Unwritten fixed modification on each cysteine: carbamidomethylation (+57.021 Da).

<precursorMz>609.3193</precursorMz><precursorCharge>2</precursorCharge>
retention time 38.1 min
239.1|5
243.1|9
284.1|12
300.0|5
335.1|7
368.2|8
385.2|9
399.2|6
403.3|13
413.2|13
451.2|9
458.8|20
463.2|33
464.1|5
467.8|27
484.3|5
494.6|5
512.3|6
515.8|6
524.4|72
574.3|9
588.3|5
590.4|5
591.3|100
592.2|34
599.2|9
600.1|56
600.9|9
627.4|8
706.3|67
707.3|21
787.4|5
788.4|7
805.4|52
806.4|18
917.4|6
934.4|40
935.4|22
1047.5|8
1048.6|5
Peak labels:
335.1 → y2
463.2 → y3
591.3 → y4
706.3 → y5
805.4 → y6
403.3 → y6++
934.4 → y7
467.8 → y7++
1047.5 → y8
524.4 → y8++
284.1 → b3
413.2 → b4
512.3 → b5
627.4 → b6
574.3 → y4-NH3
787.4 → y6-H2O
788.4 → y6-NH3
917.4 → y7-NH3
458.8 → y7-H2O++
385.2 → a4
484.3 → a5
600.1 → precursor-H2O++
464.1 → y3 13C
592.2 → y4 13C
707.3 → y5 13C
806.4 → y6 13C
935.4 → y7 13C
1048.6 → y8 13C
Potential peptides:
- GLIEVDKQCR (high)
Precursor mass error: +0.5 ppm
Matched intensity: 89%
Cleavages seen: 7 of 9
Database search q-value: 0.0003
Protein match: Dihydrolipoyl dehydrogenase (HNR31_000918, A0A7W0BXL3)
Location: 294-303
Neutral mass: 1216.624 Da

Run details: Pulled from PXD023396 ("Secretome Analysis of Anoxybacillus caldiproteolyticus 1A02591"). Species: Thermaerobacillus caldiproteolyticus. Recorded for this sample: strain: 1A02591; material: culture supernatant (secretome); medium: casein medium (0.3% casein, 0.2% yeast extract, artificial seawater, pH 7.5); time: 12 h growth at 55°C; extract: TCA/acetone precipitated proteins, trypsin digest; genome: JAEILW000000000. The digest was prepared with trypsin. Acquisition: CID on LTQ Orbitrap Elite. MS2 resolution: low (0.5 m/z tolerance).